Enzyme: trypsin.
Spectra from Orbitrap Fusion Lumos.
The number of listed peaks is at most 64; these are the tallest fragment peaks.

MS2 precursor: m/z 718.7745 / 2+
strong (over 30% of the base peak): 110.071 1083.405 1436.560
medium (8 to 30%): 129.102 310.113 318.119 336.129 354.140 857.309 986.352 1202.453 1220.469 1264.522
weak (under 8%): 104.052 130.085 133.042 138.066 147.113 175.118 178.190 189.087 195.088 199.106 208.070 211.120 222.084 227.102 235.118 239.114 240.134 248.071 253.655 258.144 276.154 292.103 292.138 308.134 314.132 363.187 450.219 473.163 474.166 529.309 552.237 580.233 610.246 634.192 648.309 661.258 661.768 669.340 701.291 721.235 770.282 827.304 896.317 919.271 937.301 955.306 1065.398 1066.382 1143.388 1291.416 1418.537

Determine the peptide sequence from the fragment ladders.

The 2+ precursor ion, m/z 718.7745, has neutral mass 1435.534 Da.

y series, C-terminal residue first, counted from water plus a proton (19.018):
y1 147.113: +128.095 = K
y2 276.154: +129.041 = E
y3 363.187: +87.033 = S
y4 450.219: +87.032 = S
y5 610.246: +160.027 = C(+57.02)
y6 770.282: +160.036 = C(+57.02)
y7 857.309: +87.027 = S
y8 986.352: +129.043 = E
y9 1083.405: +97.053 = P
y10 1220.469: +137.064 = H
Final y -> MH+: 216.07 = perhaps D + T, or E + S (order unknown)

b ladder as read from the N-terminus, with a proton (1.007) as the base:
b(n) 354.140: +353.133 = an unresolved gap
b(n) 580.233: +226.093 = perhaps E + P (order unknown)
b(n) 827.304: +247.071 = perhaps C(+57.02) + S (order unknown)

These steps get as far as [216.07]HPESC[+57.0215]C[+57.0215]SSEK, leaving the gaps open.

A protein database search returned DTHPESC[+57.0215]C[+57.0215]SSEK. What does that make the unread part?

DT accounts for the 216.07 gap (calc. 216.075).
The peptide's calculated mass is 1435.534 Da.

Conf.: 99%
Annotation:
- imm H, 110.071
- y1-H2O, 129.102
- y1-NH3, 130.085
- imm C(cam), 133.042
- y1, 147.113
- a2, 189.087
- PE-CO internal, 199.106
- TH-CO internal, 211.120
- PE internal, 227.102
- HP internal, 235.118
- TH internal, 239.114
- SC[+57.0215] internal, 248.071
- y2-H2O, 258.144
- y2, 276.154
- PES internal, 314.132
- b3-H2O, 336.129
- b3, 354.140
- y3, 363.187
- y4, 450.219
- PESC[+57.0215] internal, 474.166
- a5, 552.237
- b5, 580.233
- y5, 610.246
- PESC[+57.0215]C[+57.0215] internal, 634.192
- y11++, 661.258
- y6, 770.282
- b7, 827.304
- y7, 857.309
- y8, 986.352
- y9-H2O, 1065.398
- y9-NH3, 1066.382
- y9, 1083.405
- b10-H2O, 1143.388
- y10-H2O, 1202.453
- y10, 1220.469